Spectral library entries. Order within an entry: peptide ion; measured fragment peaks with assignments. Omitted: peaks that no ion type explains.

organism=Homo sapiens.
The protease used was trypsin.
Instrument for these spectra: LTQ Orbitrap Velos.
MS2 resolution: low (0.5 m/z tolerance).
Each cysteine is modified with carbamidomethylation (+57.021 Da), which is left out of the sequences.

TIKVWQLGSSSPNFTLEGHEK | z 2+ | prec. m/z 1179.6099
m/z 470.06 intensité 28 [y(4)]
m/z 628.18 intensité 27 [b(5)]
m/z 869.50 intensité 24 [b(7)]
m/z 926.54 intensité 22 [b(8)]
m/z 959.12 intensité 31 [y(17)^2+]
m/z 960.34 intensité 16 [y(8)]
m/z 1013.57 intensité 20 [b(9)]
m/z 1082.53 intensité 20 [b(10)-H2O]
m/z 1100.43 intensité 29 [b(10)]
m/z 1101.30 intensité 14 [b(10) M+1]
m/z 1106.67 intensité 63 [b(20)^2+]
m/z 1153.34 intensité 42 [y(10)-H2O]
m/z 1258.52 intensité 39 [y(11)]
m/z 1259.40 intensité 20 [y(11) M+1]
m/z 1345.54 intensité 28 [y(12)]
m/z 1346.44 intensité 17 [y(12) M+1]
m/z 1432.50 intensité 35 [y(13)]
m/z 1433.67 intensité 30 [y(13) M+1]
m/z 1471.60 intensité 26 [y(14)-H2O]
m/z 1489.57 intensité 86 [y(14)]
m/z 1490.56 intensité 80 [y(14) M+1]
m/z 1545.68 intensité 22 [b(14)]
m/z 1602.57 intensité 100 [y(15)]
m/z 1603.75 intensité 52 [y(15) M+1]
m/z 1646.72 intensité 22 [b(15)]
m/z 1888.68 intensité 52 [b(17)]
Probability: 0.99

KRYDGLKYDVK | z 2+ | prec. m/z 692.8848
m/z 246.27 intensité 11 [y(2)]
m/z 524.35 intensité 5 [y(4)]
m/z 546.28 intensité 2 [b(4)-NH3]
m/z 563.18 intensité 38 [b(4)]
m/z 564.36 intensité 5 [b(4) M+1]
m/z 570.22 intensité 19 [b(9)^2+]
m/z 610.97 intensité 10 [b(10)-H2O^2+]
m/z 628.98 intensité 45 [y(10)^2+]
m/z 652.19 intensité 3 [y(5)]
m/z 684.04 intensité 100 [prec-H2O^2+]
m/z 733.38 intensité 8 [b(6)]
m/z 804.40 intensité 3 [y(7)-H2O]
m/z 822.30 intensité 19 [y(7)]
m/z 823.42 intensité 4 [y(7) M+1]
m/z 861.30 intensité 16 [b(7)]
m/z 1006.49 intensité 4 [b(8)-H2O]
m/z 1024.45 intensité 3 [b(8)]
m/z 1025.45 intensité 2 [b(8) M+1]
m/z 1100.49 intensité 3 [y(9)]
m/z 1121.46 intensité 7 [b(9)-H2O]
m/z 1139.44 intensité 67 [b(9)]
m/z 1140.58 intensité 24 [b(9) M+1]
m/z 1238.53 intensité 8 [b(10)]
m/z 1256.51 intensité 3 [y(10)]
Probability: 0.99

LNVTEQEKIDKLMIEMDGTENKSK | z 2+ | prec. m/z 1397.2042
m/z 745.23 intensité 25 [y(7)-H2O]
m/z 763.37 intensité 67 [y(7)]
m/z 764.46 intensité 16 [y(7) M+1]
m/z 992.38 intensité 10 [y(9)-NH3]
m/z 1009.30 intensité 16 [y(9)]
m/z 1055.22 intensité 19 [b(9)]
m/z 1120.39 intensité 16 [y(10)-H2O]
m/z 1138.40 intensité 16 [y(10)]
m/z 1139.54 intensité 8 [y(10) M+1]
m/z 1170.37 intensité 100 [b(10)]
m/z 1171.49 intensité 38 [b(10) M+1]
m/z 1280.67 intensité 30 [b(22)^2+ or b(11)-H2O]
m/z 1542.79 intensité 35 [b(13)]
m/z 1605.54 intensité 32 [y(14)-H2O]
m/z 1606.65 intensité 14 [y(14)-H2O M+1]
m/z 1623.57 intensité 64 [y(14)]
m/z 1624.53 intensité 45 [y(14) M+1]
m/z 1655.58 intensité 44 [b(14)]
m/z 1656.57 intensité 11 [b(14) M+1]
m/z 1738.87 intensité 33 [y(15)]
m/z 1739.70 intensité 10 [y(15) M+1]
m/z 1784.71 intensité 19 [b(15)]
m/z 1851.66 intensité 17 [y(16)]
m/z 1915.91 intensité 12 [b(16)]
m/z 1979.95 intensité 27 [y(17)]
Probability: 0.90

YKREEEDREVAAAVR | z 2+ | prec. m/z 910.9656
m/z 577.38 intensité 6 [b(4)]
m/z 586.32 intensité 3 [y(6)]
m/z 706.27 intensité 19 [b(5)]
m/z 823.90 intensité 48 [b(14)^2+]
m/z 835.31 intensité 9 [b(6)]
m/z 901.98 intensité 100 [prec-H2O^2+]
m/z 950.38 intensité 23 [b(7)]
m/z 951.47 intensité 16 [b(7) M+1]
m/z 1097.36 intensité 6 [y(10)-H2O]
m/z 1355.61 intensité 11 [y(12)-H2O]
Probability: 0.99

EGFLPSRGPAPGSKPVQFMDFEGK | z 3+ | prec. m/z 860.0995
m/z 480.10 intensité 22 [y(4)]
m/z 481.14 intensité 7 [y(4) M+1]
m/z 599.33 intensité 9 [y(10)^2+]
m/z 711.42 intensité 12 [y(20)^3+]
m/z 726.26 intensité 6 [y(6)]
m/z 749.14 intensité 8 [y(21)^3+]
m/z 783.81 intensité 20 [y(14)^2+]
m/z 798.19 intensité 14 [y(22)^3+]
m/z 817.29 intensité 41 [y(23)^3+]
m/z 819.38 intensité 6 [y(15)^2+]
m/z 827.21 intensité 7 [b(8)-NH3]
m/z 965.41 intensité 12 [y(18)-H2O^2+]
m/z 984.34 intensité 9 [y(8)-NH3 or a(10)]
m/z 992.72 intensité 10 [b(19)^2+]
m/z 994.29 intensité 17 [b(10)-H2O]
m/z 1001.37 intensité 10 [y(8)]
m/z 1012.43 intensité 57 [b(10)]
m/z 1013.40 intensité 16 [b(10) M+1]
m/z 1050.12 intensité 33 [b(20)^2+]
m/z 1066.76 intensité 100 [y(20)^2+]
m/z 1123.11 intensité 16 [y(21)^2+]
m/z 1178.97 intensité 12 [b(22)-H2O^2+]
m/z 1188.22 intensité 33 [b(22)^2+]
m/z 1197.35 intensité 86 [y(10)]
m/z 1198.43 intensité 52 [y(10) M+1]
m/z 1381.66 intensité 10 [b(14)]
m/z 1382.61 intensité 8 [b(14) M+1]
Probability: 0.99